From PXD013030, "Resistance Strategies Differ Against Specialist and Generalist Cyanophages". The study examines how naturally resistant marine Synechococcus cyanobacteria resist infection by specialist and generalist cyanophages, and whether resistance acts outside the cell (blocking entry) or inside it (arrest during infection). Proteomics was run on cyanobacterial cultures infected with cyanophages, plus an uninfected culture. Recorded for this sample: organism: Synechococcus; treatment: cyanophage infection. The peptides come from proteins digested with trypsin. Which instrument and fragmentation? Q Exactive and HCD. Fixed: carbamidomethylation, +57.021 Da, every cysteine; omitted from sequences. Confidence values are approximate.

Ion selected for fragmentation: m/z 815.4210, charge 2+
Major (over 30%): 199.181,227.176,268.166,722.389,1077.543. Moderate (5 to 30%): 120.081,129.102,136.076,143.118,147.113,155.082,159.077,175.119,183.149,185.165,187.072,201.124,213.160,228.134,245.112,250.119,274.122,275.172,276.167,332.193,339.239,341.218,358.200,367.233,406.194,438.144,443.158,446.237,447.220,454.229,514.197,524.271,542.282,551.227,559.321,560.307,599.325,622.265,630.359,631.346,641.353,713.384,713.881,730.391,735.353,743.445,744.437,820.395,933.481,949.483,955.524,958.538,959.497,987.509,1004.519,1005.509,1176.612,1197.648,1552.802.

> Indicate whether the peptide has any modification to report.
No reportable modification.

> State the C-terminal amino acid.
Residue: lysine (K).

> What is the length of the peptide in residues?
16 residues in total.

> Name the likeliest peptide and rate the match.
GEPGLVQTILSESGDK - confident

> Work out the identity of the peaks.
129.10 (y1-H2O); 147.11 (y1); 159.08 (a2); 187.07 (b2); 245.11 (y2-NH3); 268.17 (int(PGL)); 341.22 (int(LVQ)); 367.23 (int(PGLV)); 406.19 (y4); 454.23 (b5); 622.27 (y6); 713.38 (y14-H2O 2+); 713.88 (y14-NH3 2+); 722.39 (y14 2+); 735.35 (y7); 949.48 (y9); 1077.54 (y10); 1176.61 (y11)

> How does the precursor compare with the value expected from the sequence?
From the calculated m/z, 815.4201, an error of +1.1 ppm follows.

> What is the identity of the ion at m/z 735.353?
For m/z 735.353, the assignment is y7: the last 7 residues (LSESGDK), charge 1+.

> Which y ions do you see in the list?
y1, y4, y6, y7, y9, y10, y11 and y14.